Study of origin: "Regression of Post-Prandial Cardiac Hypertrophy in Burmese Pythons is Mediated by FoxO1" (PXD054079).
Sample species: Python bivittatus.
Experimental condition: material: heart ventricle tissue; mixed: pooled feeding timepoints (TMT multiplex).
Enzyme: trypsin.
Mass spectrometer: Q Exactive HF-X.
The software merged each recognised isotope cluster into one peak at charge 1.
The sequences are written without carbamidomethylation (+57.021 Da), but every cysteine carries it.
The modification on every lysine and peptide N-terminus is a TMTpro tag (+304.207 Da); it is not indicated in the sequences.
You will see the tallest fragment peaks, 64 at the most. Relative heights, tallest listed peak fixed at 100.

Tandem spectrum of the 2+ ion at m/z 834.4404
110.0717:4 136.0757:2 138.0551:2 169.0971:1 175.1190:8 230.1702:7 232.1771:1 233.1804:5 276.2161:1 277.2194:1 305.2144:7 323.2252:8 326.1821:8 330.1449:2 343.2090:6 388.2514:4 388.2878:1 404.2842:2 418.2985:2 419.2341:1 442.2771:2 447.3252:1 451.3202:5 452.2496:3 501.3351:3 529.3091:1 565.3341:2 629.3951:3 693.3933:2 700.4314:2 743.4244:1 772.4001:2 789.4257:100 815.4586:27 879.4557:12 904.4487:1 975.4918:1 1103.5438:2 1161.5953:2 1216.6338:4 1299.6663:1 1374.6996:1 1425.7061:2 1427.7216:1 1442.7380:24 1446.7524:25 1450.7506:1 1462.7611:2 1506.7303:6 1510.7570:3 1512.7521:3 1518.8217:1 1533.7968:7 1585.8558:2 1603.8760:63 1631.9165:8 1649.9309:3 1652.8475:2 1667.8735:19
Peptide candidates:
- M[Oxidation]LQADPYSVPAR: very high
Modified residues: oxidation on M1
Calculated monoisotopic mass: 1666.8673 Da
Mass error: -0.7 ppm
Intensity explained: 51%
Bonds covered: 9 of 11
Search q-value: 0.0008
From protein: Vinculin (VCL, A0A9F2N7E9)
Position in protein: 94-105
Neutral mass: 1666.866 Da
Termini: one end was not made by the enzyme
Annotation:
110.0717 4 n/a
136.0757 2 imm. Y
138.0551 2 n/a
169.0971 1 n/a
175.1190 8 y_1
230.1702 7 n/a
232.1771 1 n/a
233.1804 5 n/a
276.2161 1 n/a
277.2194 1 n/a
305.2144 7 intact tag
323.2252 8 n/a
326.1821 8 y_3-NH3
330.1449 2 n/a
343.2090 6 y_3
388.2514 4 n/a
388.2878 1 n/a
404.2842 2 n/a
418.2985 2 n/a
419.2341 1 n/a
442.2771 2 y_4
447.3252 1 n/a
451.3202 5 n/a
452.2496 3 b_1
501.3351 3 b_2-CH4SO
529.3091 1 y_5
565.3341 2 b_2
629.3951 3 b_3-CH4SO
693.3933 2 b_3
700.4314 2 b_4-CH4SO
743.4244 1 n/a
772.4001 2 y_7-NH3
789.4257 100 y_7
815.4586 27 b_5-CH4SO
879.4557 12 b_5
904.4487 1 y_8
975.4918 1 y_9
1103.5438 2 y_10
1161.5953 2 n/a
1216.6338 4 y_11
1299.6663 1 n/a
1374.6996 1 n/a
1425.7061 2 n/a
1427.7216 1 n/a
1442.7380 24 n/a
1446.7524 25 n/a
1450.7506 1 n/a
1462.7611 2 n/a
1506.7303 6 n/a
1510.7570 3 n/a
1512.7521 3 n/a
1518.8217 1 n/a
1533.7968 7 n/a
1585.8558 2 n/a
1603.8760 63 n/a
1631.9165 8 n/a
1649.9309 3 n/a
1652.8475 2 n/a
1667.8735 19 prec